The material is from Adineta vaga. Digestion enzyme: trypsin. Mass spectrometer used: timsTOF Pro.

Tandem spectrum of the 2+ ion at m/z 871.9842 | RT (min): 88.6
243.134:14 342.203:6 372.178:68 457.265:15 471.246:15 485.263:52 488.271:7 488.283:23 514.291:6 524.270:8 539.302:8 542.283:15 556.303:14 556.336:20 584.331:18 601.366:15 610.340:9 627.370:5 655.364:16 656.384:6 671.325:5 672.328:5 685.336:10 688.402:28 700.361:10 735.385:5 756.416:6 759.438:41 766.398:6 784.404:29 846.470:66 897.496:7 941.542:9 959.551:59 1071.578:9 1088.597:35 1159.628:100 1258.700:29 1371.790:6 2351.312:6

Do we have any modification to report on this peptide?
No modifications to list.

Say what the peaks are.
488.283 y4, 601.366 y5, 688.402 y6, 759.438 y7, 846.470 y8, 959.551 y9, 1088.597 y10, 1159.628 y11, 1258.700 y12, 1371.790 y13, 243.134 b2, 372.178 b3, 485.263 b4, 584.331 b5, 655.364 b6, 784.404 b7, 897.496 b8, 941.542 y9-H2O, 1071.578 y10-NH3, 766.398 b7-H2O, 457.265 a4, 556.336 a5, 627.370 a6, 756.416 a7, 342.203 int ELV, 471.246 int EELV

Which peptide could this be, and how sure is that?
LEELVAELSASLNNIK
How sure: confident
Runners-up: none close

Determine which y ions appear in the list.
y4, y5, y6, y7, y8, y9, y10, y11, y12 and y13.